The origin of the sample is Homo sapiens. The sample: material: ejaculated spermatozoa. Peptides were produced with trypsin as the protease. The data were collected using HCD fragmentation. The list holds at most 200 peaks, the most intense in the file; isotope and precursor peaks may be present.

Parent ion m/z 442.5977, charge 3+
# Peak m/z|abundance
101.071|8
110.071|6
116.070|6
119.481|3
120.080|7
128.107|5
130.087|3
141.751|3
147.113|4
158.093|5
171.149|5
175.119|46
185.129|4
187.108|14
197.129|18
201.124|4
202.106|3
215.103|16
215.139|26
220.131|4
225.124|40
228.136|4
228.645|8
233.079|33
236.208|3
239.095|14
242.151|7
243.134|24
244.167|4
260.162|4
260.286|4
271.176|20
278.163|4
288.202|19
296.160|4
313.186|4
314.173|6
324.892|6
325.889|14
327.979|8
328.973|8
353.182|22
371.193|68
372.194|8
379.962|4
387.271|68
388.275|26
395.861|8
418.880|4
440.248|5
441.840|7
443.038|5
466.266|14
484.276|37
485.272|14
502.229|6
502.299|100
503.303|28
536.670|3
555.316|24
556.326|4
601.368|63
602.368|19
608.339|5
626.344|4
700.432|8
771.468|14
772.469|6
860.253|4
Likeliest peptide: [+42.0106]-TVQIAAVVDVIR (99%)
Modifications: acetylation on the N-terminus
Chemical formula: C59H104N16O18
Theoretical neutral mass: 1324.7715 Da
Precursor error: -0.1 ppm
From protein: Prolactin-inducible protein (PIP, P12273)
Residues the ladder does not order: T1-V2
What each peak is:
mz,ion
101.071,immonium Q
116.070,a1
158.093,y1-NH3
175.119,y1
185.129,int IA
187.108,int VD-CO
215.103,int VD
215.139,a2
225.124,b2-H2O
228.136,int VQ
242.151,int QI
243.134,b2
271.176,y2-NH3
288.202,y2
313.186,int QIA
314.173,int VVD
353.182,b3-H2O
371.193,b3
372.194,b3 iso1
387.271,y3
388.275,y3 iso1
466.266,b4-H2O
484.276,b4
485.272,y4-NH3
502.299,y4
503.303,y4 iso1
555.316,b5
601.368,y5
602.368,y5 iso1
608.339,b6-H2O
626.344,b6
700.432,y6
771.468,y7
772.469,y7 iso1